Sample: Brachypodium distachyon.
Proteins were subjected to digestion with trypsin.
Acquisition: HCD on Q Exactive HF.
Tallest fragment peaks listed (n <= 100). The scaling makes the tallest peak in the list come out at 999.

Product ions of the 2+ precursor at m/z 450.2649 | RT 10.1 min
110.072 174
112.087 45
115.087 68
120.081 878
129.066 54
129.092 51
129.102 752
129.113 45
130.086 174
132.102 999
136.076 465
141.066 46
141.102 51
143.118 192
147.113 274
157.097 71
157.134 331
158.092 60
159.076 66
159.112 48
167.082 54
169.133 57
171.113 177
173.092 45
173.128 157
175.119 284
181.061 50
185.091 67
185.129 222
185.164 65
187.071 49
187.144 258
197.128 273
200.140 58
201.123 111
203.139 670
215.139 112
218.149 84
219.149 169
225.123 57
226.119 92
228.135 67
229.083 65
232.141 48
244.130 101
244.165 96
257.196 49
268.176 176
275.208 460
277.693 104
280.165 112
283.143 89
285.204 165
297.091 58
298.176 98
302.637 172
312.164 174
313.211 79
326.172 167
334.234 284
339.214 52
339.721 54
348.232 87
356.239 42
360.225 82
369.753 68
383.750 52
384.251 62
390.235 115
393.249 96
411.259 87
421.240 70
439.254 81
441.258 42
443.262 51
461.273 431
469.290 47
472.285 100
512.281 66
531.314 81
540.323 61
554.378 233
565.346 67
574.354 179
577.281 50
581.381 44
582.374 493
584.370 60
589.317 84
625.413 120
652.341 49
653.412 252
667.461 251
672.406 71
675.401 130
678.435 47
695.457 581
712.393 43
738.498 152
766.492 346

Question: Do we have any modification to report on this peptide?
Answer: Yes, the peptide carries cyclisation to pyroglutamate on the N-terminus.

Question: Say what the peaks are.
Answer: 129.102 [y1-H2O] | 130.086 [y1-NH3] | 147.113 [y1] | 197.128 [a2] | 225.123 [b2] | 257.196 [y2-H2O] | 275.208 [y2] | 298.176 [a3] | 326.172 [b3] | 390.235 [y3] | 411.259 [a4] | 421.240 [b4-H2O] | 439.254 [b4] | 441.258 [prec-H2O^2] | 443.262 [y4-H2O] | 461.273 [y4] | 574.354 [y5] | 675.401 [y6]

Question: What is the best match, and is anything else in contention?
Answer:
- [Gln->pyro-Glu]-QLTLADKK | 99%

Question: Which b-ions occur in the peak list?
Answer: b2, b3 and b4.